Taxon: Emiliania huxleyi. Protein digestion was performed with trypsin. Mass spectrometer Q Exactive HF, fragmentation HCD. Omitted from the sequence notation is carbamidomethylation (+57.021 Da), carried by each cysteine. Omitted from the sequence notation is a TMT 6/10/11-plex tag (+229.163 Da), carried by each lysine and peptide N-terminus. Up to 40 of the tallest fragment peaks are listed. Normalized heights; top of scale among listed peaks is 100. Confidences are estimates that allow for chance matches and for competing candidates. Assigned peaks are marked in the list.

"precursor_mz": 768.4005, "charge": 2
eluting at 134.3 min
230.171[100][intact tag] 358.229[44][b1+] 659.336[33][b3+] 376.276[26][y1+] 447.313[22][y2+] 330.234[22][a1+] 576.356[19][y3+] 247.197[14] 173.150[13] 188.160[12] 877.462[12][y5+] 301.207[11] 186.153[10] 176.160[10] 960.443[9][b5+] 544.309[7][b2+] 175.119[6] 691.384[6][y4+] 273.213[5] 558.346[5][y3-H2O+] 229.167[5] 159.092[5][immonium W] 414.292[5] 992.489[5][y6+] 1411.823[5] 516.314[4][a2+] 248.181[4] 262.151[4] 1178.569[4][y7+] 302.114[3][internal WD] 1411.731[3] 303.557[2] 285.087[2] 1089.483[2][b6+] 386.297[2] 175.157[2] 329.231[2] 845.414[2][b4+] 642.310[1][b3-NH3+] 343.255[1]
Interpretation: QWDWDEAK
Match confidence: 99%
Intensity explained: 74%; Bonds covered: 7 of 7; Neutral mass: 1534.786 Da